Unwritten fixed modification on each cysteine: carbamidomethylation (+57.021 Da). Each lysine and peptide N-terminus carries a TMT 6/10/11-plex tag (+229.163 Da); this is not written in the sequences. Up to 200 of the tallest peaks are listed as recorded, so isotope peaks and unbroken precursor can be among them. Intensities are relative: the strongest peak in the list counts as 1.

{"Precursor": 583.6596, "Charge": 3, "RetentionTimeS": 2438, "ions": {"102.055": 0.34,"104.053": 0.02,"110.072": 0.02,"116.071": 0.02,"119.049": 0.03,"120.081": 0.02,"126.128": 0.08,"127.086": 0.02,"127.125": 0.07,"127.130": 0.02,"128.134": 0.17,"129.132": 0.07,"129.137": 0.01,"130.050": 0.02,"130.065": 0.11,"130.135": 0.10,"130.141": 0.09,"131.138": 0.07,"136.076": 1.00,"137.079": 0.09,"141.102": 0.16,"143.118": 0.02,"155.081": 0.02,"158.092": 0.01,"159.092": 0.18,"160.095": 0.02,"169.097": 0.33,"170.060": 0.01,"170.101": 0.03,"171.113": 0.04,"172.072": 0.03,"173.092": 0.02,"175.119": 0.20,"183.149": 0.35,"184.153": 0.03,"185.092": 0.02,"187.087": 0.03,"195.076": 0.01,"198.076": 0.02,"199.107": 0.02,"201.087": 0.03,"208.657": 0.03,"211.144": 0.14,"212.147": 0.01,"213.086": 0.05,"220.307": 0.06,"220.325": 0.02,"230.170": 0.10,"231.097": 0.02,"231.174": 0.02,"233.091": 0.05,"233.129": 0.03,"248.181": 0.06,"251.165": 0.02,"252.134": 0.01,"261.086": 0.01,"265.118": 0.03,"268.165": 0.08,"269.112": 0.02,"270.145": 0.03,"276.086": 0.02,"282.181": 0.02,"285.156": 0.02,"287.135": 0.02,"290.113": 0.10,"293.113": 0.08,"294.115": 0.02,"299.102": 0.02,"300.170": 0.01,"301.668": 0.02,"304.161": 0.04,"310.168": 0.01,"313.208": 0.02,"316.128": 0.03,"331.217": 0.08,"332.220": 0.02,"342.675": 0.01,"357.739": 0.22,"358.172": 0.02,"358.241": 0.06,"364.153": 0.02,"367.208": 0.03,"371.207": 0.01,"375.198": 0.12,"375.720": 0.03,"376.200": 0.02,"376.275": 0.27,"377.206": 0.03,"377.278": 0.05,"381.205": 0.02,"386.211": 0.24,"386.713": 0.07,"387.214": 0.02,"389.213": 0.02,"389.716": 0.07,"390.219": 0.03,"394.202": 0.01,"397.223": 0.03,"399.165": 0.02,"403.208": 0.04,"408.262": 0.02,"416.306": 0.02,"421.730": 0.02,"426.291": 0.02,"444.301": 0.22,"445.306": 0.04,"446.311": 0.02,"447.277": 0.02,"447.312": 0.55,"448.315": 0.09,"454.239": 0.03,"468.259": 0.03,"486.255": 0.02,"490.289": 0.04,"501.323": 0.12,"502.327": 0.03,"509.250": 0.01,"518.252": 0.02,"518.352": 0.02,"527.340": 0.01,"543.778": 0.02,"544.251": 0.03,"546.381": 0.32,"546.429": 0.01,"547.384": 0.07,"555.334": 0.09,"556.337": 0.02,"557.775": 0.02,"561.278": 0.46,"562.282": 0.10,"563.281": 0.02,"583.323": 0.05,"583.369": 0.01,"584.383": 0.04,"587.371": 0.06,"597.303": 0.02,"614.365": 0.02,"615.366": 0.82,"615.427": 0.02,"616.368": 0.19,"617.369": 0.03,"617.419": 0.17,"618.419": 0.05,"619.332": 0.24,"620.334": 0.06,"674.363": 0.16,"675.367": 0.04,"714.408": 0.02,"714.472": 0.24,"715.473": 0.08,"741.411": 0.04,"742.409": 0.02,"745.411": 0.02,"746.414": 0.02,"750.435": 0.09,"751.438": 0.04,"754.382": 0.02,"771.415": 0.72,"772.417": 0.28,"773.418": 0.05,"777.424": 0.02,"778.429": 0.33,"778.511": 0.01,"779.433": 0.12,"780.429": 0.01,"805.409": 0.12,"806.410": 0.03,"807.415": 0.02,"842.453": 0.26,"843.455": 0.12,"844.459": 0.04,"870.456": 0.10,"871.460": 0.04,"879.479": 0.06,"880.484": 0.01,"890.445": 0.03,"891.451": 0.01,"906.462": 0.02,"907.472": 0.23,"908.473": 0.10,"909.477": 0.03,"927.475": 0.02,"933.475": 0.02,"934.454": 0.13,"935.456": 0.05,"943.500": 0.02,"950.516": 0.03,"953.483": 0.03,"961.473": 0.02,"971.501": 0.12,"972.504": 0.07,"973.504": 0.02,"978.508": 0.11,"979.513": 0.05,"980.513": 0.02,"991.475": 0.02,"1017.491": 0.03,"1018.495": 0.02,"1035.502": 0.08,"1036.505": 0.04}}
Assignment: M(+15.99)LEWETPAVAK (confidence 99%)
PTMs: oxidation on M1 | Bond coverage: 10 of 10 | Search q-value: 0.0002 | Protein match: Malate dehydrogenase (DQK91_21620, A0A6P1ZBZ7) | Measured neutral mass: 1747.957 Da | Residues the ladder does not order: none
Fragment matches:
447.312: y2
102.055: imm. E
546.381: y3
376.275: y1
619.332: b3
714.472: y5
357.739: y5 2+
159.092: imm. W
617.419: y4
128.134: tag reporter
934.454: b5
971.501: b6-CH4SO
805.409: b4
230.170: whole tag
130.135: tag reporter
870.456: b5-CH4SO
130.141: tag reporter
555.334: b3-CH4SO
448.315: y2 isotope
715.473: y5 isotope
268.165: int PAV
126.128: tag reporter
1035.502: b6
972.504: b6-CH4SO isotope
131.138: tag reporter
129.132: tag reporter
547.384: y3 isotope
127.125: tag reporter
620.334: b3 isotope
358.241: y5 2+ isotope
377.278: y1 isotope
618.419: y4 isotope
935.456: b5 isotope
741.411: b4-CH4SO
1036.505: b6 isotope
871.460: b5-CH4SO isotope
490.289: b2
806.410: b4 isotope
377.206: b1
270.145: int TPA
1017.491: b6-H2O
973.504: b6-CH4SO 2nd isotope
906.462: a5
426.291: b2-CH4SO
556.337: b3-CH4SO isotope
127.130: tag reporter
160.095: imm. W isotope
231.174: whole tag isotope
104.053: imm. M
807.415: b4 2nd isotope
408.262: y6 2+
1018.495: b6-H2O isotope
742.409: b4-CH4SO isotope
252.134: int TPA-H2O
129.137: tag reporter

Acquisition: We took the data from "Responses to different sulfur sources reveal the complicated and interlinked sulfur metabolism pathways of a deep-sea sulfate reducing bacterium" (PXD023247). The sample originates from Oceanidesulfovibrio marinus. enzyme=trypsin. MS2 spectra: HCD, acquired on Q Exactive Plus.